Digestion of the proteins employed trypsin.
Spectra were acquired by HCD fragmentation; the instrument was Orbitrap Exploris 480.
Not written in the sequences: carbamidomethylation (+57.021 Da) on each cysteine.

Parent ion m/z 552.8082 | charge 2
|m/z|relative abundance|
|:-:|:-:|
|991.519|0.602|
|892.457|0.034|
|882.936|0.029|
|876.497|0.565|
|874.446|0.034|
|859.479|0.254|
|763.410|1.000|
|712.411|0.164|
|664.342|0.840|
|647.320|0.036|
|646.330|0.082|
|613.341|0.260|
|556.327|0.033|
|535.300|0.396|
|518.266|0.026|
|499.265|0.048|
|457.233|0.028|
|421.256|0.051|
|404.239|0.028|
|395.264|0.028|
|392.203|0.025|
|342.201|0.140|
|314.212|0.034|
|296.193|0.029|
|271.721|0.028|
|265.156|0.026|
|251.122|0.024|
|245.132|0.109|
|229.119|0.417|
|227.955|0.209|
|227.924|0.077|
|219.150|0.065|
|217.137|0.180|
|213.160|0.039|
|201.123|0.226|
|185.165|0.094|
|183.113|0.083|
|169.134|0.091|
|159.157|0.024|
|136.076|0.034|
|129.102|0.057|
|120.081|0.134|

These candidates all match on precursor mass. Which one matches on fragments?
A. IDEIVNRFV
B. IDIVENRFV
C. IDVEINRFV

Best fit: B
Totals of matched b and y ions: 6 for A, 9 for B and 7 for C.

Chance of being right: 0.99
Fragment ions:
ion	m/z
immonium F	120.08
IV-CO internal	185.17
a2	201.12
IV internal	213.16
b2	229.12
y2	265.16
b3	342.20
y3	421.26
DIVE internal	457.23
VENR internal	499.27
y4	535.30
y5-H2O	646.33
y5-NH3	647.32
y5	664.34
y6	763.41
y7	876.50
y8	991.52